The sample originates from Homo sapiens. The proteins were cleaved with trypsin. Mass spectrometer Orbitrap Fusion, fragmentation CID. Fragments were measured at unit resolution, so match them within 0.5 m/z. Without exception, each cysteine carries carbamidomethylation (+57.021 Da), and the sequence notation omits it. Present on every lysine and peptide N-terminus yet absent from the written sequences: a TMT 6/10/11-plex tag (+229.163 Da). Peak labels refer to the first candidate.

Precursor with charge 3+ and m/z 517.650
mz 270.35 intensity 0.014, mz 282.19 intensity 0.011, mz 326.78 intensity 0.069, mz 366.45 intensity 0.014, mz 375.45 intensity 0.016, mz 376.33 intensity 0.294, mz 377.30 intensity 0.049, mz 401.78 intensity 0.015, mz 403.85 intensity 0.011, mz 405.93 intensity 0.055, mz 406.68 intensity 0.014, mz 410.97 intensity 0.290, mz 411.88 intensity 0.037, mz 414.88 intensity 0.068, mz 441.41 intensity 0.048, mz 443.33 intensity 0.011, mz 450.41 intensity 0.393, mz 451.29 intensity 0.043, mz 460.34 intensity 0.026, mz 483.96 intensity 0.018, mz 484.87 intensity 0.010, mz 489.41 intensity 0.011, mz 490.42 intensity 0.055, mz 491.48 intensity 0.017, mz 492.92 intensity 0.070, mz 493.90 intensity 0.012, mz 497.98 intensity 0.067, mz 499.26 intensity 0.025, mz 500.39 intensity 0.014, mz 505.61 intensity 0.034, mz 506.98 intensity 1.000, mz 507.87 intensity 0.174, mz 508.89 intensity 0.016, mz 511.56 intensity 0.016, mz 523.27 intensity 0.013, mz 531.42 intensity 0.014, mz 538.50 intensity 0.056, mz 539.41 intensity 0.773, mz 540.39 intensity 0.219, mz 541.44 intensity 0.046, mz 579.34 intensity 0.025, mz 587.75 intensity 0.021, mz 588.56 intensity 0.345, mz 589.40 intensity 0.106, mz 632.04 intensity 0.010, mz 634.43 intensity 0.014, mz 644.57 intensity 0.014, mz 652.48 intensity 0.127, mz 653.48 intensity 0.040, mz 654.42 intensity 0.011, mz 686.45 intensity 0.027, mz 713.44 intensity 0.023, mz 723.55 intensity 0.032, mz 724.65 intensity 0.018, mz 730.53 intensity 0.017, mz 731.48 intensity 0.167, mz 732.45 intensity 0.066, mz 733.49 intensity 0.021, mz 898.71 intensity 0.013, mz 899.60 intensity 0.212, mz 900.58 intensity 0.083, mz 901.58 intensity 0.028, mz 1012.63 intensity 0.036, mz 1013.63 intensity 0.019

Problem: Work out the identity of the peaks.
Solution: y1 = 376.33, y2 = 539.41, y3 = 652.48, y3^2+ = 326.78, y4 = 723.55, y5^2+ = 410.97, b2 = 490.42, b5 = 731.48, b6^2+ = 414.88, b7 = 899.60, b7^2+ = 450.41, b8 = 1012.63, b8^2+ = 506.98, b9^2+ = 588.56, b5-H2O = 713.44, b6-H2O^2+ = 405.93, b7-H2O^2+ = 441.41, b8-H2O^2+ = 497.98, b9-H2O^2+ = 579.34, y1 isotope = 377.30, b2 isotope = 491.48, y2 isotope = 540.39, y3 isotope = 653.48, y4 isotope = 724.65, b5 isotope = 732.45, b7 isotope = 900.58, b8 isotope = 1013.63

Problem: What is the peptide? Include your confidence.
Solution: {"LFPGSPAIYK": "near certain"}

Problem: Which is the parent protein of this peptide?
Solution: RANBP2-like and GRIP domain-containing protein 1 (RGPD1, P0DJD0), residues 115 to 124; it is shared, with other genes numbering 6.

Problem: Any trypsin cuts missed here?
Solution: None were missed.

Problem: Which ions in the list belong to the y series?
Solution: y1, y2, y3, y4 and y5.